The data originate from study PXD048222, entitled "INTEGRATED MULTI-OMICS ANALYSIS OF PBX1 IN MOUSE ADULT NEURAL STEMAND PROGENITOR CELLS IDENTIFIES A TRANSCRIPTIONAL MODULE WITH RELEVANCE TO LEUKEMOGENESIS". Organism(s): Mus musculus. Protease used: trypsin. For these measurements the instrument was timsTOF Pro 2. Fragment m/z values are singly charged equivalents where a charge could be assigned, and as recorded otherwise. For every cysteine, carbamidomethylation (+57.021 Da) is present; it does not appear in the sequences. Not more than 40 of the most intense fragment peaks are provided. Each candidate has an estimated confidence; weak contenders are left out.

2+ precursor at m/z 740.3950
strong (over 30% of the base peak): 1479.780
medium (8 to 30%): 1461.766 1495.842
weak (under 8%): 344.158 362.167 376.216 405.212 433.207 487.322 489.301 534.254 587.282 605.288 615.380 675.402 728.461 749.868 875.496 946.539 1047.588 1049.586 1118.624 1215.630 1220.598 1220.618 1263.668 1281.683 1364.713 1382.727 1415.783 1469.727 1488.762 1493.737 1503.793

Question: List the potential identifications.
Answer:
- PTYATAM[Oxidation]LQNLLK (prob. 99%)

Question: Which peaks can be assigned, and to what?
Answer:
1479.78	parent+
946.54	y8+
1281.68	y11+
433.21	b4+
1047.59	y9+
1118.62	y10+
875.50	y7+
728.46	y6+
615.38	y5+
534.25	b5+
344.16	b3-H2O+
362.17	b3+
1263.67	y11-H2O+
605.29	b6+
1220.60	b11+
487.32	y4+
1382.73	y12+
587.28	b6-H2O+
405.21	a4+
1364.71	y12-H2O+

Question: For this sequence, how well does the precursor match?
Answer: The calculated m/z comes out at 740.3974, for an error of -3.3 ppm.

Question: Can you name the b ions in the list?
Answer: b3, b4, b5, b6 and b11.

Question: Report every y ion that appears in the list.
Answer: y4, y5, y6, y7, y8, y9, y10, y11 and y12.